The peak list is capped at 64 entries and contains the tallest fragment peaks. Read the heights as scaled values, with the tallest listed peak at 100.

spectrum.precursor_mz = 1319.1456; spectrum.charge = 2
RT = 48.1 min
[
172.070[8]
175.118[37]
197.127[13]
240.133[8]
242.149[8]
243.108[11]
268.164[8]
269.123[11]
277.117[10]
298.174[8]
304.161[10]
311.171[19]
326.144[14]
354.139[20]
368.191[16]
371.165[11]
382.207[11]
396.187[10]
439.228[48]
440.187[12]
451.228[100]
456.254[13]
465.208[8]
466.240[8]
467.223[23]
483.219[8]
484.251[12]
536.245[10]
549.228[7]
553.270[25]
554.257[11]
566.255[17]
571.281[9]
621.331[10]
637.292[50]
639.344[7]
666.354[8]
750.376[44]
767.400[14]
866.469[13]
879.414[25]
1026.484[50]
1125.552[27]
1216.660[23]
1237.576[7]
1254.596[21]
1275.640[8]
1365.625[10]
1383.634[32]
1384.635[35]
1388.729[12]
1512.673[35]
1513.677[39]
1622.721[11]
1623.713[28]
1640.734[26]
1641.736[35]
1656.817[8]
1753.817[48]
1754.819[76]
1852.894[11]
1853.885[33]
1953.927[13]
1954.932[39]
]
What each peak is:
175.118	y1
304.161	y2
451.228	y3
566.255	y4
637.292	y5
750.376	y6
879.414	y7
1026.484	y8
1125.552	y9
1254.596	y10
1383.634	y11
1512.673	y12
1640.734	y13
1753.817	y14
1852.894	y15
1953.927	y16
371.165	b5
484.251	b6
571.281	b7
549.228	y4-NH3
1237.576	y10-NH3
1365.625	y11-H2O
1622.721	y13-H2O
1623.713	y13-NH3
354.139	b5-NH3
466.240	b6-H2O
467.223	b6-NH3
553.270	b7-H2O
554.257	b7-NH3
666.354	b8-H2O
767.400	b9-H2O
866.469	b10-H2O
456.254	a6
172.070	int(NG)
242.149	int(LQ)
243.108	int(GAN)
277.117	int(FE)
1384.635	y11 13C
1513.677	y12 13C
1641.736	y13 13C
1754.819	y14 13C
Best hit: AGANGLSLTVLQEEEVFEIADFER (very high)
Modifications: none
Chemical formula: C116H181N29O41
Theoretical neutral mass: 2636.2970 Da
Backbone bonds with an ion: 19 of 23
Protein: DEAD/DEAH box helicase domain protein (Fjoh_2850, A5FFZ1)
Organism: Flavobacterium johnsoniae
Order not shown by the fragments: A1-G5

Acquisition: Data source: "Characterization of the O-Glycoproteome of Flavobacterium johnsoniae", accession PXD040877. This sample is of Flavobacterium johnsoniae UW101 origin. The sample was digested using trypsin. Source instrument: Orbitrap Fusion Lumos.